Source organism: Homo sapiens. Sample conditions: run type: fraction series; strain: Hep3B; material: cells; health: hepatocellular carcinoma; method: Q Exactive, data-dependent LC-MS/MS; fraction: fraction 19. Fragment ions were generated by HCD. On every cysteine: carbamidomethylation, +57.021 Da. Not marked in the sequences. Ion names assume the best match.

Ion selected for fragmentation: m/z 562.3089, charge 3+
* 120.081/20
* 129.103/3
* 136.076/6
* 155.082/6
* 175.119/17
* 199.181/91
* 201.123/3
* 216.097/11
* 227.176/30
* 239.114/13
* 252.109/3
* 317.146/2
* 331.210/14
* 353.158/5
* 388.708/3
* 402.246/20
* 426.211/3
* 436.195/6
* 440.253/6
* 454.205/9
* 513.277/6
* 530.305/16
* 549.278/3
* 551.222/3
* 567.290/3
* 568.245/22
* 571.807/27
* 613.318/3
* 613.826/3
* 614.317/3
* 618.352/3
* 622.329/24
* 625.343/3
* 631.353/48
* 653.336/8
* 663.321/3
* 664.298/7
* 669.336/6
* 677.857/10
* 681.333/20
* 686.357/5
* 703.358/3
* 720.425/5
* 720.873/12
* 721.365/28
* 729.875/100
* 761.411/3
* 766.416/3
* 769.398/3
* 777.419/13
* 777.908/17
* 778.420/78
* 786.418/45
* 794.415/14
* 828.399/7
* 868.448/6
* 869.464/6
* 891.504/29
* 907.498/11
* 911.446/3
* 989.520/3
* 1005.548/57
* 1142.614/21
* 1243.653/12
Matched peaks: y1 (175.119), y3 (331.210), y4 (402.246), y5 (530.305), y6 (631.353), y7 (778.420), y8 (891.504), y9 (1005.548), y10 (1142.614), y10++ (571.807), y11 (1243.653), y11++ (622.329), y12++ (686.357), y13++ (729.875), y14++ (786.418), b2 (227.176), b7 (794.415), b8 (907.498), b12++ (677.857), y5-NH3 (513.277), y13-H2O++ (720.873), y13-NH3++ (721.365), y14-H2O++ (777.419), y14-NH3++ (777.908), b7-H2O++ (388.708), a2 (199.181), a7 (766.416), int. LS (201.123), int. SQ (216.097), int. TH (239.114), int. HN (252.109), int. SQT (317.146), int. THN (353.158), int. SQTH (454.205), immonium F (120.081)
First choice: ILSQTHNIFTQAGVR, very strong
Mods: none; Calculated monoisotopic mass: 1683.9057 Da; Error: -0.5 ppm; Matched intensity: 84%; Backbone bonds with an ion: 13 of 14; From protein: Zinc transporter 7 (SLC30A7, Q8NEW0); Position in protein: 351-365; Precursor neutral mass: 1683.905 Da